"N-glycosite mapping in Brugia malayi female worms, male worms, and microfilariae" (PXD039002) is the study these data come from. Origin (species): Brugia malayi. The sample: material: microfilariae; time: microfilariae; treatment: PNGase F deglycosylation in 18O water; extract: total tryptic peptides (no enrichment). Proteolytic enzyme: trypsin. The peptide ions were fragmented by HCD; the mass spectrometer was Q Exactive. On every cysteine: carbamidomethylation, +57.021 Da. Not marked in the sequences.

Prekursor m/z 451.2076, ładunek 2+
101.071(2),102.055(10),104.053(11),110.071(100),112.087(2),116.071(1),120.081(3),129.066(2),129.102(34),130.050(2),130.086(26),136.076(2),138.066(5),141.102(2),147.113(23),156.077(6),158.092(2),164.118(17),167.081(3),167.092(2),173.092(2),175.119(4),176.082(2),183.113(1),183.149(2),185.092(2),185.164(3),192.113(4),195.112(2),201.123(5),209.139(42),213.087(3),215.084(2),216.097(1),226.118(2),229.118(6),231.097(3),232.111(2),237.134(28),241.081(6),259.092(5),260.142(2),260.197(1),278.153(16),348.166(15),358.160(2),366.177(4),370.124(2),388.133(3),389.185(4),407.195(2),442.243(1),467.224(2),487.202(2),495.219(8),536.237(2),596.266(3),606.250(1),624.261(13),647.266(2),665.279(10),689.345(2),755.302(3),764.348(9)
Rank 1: HVEEEMK [very high, 99%]
Calculated monoisotopic mass: 900.4011 Da; Error: -0.5 ppm; Intensity explained: 82%; Precursor neutral mass: 900.401 Da; Order taken from the database: none
Peak identities:
- 147.113: y1
- 278.153: y2
- 407.195: y3
- 536.237: y4
- 665.279: y5
- 764.348: y6
- 237.134: b2
- 366.177: b3
- 495.219: b4
- 624.261: b5
- 755.302: b6
- 129.102: y1-18
- 130.086: y1-17
- 260.142: y2-18
- 389.185: y3-18
- 647.266: y5-18
- 348.166: b3-18
- 606.250: b5-18
- 209.139: a2
- 467.224: a4
- 596.266: a5
- 201.123: int VE-28
- 229.118: int VE
- 231.097: int EE-28
- 241.081: int EE-18
- 259.092: int EE
- 358.160: int VEE
- 370.124: int EEE-18
- 388.133: int EEE
- 487.202: int VEEE
- 102.055: E immonium
- 104.053: M immonium
- 110.071: H immonium